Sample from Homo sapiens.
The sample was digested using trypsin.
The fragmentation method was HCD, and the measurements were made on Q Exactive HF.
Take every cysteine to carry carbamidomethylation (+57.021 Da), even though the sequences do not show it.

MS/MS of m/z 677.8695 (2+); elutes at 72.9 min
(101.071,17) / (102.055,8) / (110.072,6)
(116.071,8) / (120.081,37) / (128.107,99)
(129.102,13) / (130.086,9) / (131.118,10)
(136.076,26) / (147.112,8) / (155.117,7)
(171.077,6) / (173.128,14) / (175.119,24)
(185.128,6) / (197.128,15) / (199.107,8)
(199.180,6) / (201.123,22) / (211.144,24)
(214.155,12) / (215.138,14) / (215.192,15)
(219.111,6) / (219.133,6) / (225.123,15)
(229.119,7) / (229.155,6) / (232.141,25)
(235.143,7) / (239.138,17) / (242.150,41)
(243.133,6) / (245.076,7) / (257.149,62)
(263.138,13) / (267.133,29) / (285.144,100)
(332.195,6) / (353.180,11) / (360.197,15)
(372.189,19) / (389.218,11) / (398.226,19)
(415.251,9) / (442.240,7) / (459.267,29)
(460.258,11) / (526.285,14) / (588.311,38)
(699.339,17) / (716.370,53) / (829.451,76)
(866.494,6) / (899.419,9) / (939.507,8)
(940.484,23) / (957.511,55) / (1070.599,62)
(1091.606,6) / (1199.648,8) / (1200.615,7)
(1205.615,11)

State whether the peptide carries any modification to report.
Yes, it carries acetylation on the N-terminus.

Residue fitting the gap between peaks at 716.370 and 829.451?
Taking the difference yields 113.081, in agreement with leucine or isoleucine (L/I), residue mass 113.084.

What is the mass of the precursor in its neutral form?
1353.724 Da = 2 × (m/z − 1.00728).

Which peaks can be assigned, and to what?
y1 175.119 | y2 232.141 | y3 360.197 | y4 459.267 | y5 588.311 | y6 716.370 | y7 829.451 | y8 957.511 | y9 1070.599 | y10 1199.648 | b2 285.144 | b3 398.226 | b4 526.285 | y4-NH3 442.240 | y6-NH3 699.339 | y8-H2O 939.507 | y8-NH3 940.484 | b2-H2O 267.133 | a1 128.107 | a2 257.149 | int(EV-CO) 201.123 | int(LQ-CO) 214.155 | int(EL-CO) 215.138 | int(EL-H2O) 225.123 | int(EV) 229.119 | int(LQ) 242.150 | int(EL) 243.133 | Q immonium 101.071 | E immonium 102.055

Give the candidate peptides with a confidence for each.
[Acetyl]-LELQLQEVQGR
Confidence in the match: 85%
Other candidates: another sequence or form (15%)

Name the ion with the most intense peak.
It is b2 at m/z 285.144: the first 2 residues (LE), charge 1+.